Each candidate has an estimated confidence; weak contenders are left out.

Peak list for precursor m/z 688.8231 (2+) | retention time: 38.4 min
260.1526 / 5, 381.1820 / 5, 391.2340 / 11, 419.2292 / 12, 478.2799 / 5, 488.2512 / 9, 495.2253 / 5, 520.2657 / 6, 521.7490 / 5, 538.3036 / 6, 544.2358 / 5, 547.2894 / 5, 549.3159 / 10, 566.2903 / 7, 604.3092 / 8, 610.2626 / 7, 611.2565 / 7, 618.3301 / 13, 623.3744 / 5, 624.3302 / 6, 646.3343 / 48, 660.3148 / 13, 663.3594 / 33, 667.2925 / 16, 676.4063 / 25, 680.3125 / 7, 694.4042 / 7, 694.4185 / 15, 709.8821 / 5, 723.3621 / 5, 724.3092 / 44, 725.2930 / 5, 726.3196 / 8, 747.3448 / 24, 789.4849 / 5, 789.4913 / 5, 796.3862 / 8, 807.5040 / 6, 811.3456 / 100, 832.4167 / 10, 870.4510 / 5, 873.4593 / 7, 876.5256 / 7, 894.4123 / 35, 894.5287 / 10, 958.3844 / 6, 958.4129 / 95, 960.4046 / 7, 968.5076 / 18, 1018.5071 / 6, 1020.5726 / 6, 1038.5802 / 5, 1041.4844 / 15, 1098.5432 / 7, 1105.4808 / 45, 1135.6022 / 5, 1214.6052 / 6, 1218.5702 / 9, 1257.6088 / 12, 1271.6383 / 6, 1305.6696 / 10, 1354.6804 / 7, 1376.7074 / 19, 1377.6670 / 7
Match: GTLFFSGGGM(ox)QMK, probability 50% or GTLFFSGGGMQM(ox)K, probability 45%
Too few site-determining ions to place the modification firmly.
Ion assignments, taking the likeliest candidate: a4 at 391.2340, b4 at 419.2292, a5 at 538.3036, y10-H2O++ at 544.2358, b5 at 566.2903, y5 at 610.2626, y12++ at 660.3148, y6 at 667.2925, p-NH3++ at 680.3125, y7 at 724.3092, y8-CH4SO at 747.3448, y8 at 811.3456, y9-CH4SO at 894.4123, y9 at 958.4129, y10-CH4SO at 1041.4844, y10 at 1105.4808, y11 at 1218.5702

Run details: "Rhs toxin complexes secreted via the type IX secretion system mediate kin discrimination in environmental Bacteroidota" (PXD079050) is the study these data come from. The sample was obtained from Chryseobacterium nematophagum. Sample conditions: material: culture supernatant (secreted proteins); genotype: wild type; time: overnight culture; extract: TCA precipitation. For digestion, trypsin was used. Instrument: timsTOF HT.